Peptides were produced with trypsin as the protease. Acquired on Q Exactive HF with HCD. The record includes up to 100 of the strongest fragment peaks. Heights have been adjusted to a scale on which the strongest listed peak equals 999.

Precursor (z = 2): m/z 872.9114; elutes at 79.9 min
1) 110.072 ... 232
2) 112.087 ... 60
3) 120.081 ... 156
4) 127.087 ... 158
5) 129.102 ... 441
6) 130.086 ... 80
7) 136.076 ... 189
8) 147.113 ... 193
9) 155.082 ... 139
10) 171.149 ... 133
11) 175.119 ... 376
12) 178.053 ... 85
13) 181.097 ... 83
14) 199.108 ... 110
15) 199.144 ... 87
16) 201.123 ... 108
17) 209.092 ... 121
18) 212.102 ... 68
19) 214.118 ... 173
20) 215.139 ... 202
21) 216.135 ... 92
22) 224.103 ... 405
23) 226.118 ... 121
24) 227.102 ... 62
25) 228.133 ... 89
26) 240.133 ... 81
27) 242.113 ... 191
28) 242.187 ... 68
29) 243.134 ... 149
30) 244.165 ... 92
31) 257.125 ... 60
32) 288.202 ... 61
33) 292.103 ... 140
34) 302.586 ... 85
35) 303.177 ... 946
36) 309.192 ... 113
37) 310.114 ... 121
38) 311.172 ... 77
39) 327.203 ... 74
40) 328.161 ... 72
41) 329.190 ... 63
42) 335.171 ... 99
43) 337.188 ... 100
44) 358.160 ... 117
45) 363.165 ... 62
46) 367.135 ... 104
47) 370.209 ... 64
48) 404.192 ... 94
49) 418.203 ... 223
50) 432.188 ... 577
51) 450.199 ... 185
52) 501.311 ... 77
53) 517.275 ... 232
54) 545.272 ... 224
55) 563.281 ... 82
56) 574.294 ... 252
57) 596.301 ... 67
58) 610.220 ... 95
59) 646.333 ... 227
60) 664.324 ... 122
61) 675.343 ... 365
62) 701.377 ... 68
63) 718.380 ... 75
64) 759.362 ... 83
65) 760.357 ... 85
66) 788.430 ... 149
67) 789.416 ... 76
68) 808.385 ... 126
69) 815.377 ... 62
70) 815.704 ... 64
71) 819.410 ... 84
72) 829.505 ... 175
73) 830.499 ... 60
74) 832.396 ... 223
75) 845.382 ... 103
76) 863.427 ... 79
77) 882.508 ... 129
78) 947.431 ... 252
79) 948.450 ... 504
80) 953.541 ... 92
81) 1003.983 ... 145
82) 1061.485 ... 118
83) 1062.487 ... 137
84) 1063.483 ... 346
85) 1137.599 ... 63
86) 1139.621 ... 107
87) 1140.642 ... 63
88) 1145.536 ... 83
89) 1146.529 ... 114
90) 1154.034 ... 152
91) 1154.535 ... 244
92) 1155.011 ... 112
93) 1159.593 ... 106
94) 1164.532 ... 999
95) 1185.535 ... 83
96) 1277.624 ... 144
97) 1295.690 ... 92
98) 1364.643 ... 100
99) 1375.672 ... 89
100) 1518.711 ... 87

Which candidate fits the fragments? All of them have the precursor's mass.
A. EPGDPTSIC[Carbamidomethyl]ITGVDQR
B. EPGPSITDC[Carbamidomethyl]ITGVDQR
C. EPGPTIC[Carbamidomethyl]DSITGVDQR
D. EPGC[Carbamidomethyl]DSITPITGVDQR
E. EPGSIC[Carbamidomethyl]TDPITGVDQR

The answer is B, EPGPSITDC[Carbamidomethyl]ITGVDQR.

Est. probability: 0.99
Ions assigned: 112.087 = imm. R-17 | 175.119 = y1 | 199.108 = a2 | 209.092 = b2-18 | 224.103 = int(GPS-18) | 227.102 = b2 | 242.113 = int(GPS) | 303.177 = y2 | 363.165 = b4-18 | 418.203 = y3 | 432.188 = int(C[Carbamidomethyl]ITG) | 450.199 = b5-18 | 517.275 = y4 | 563.281 = b6-18 | 574.294 = y5 | 664.324 = b7-18 | 675.343 = y6 | 788.430 = y7 | 808.385 = y15^2 | 948.450 = y8 | 1063.483 = y9 | 1146.529 = y10-18 | 1164.532 = y10 | 1277.624 = y11 | 1364.643 = y12 | 1518.711 = y14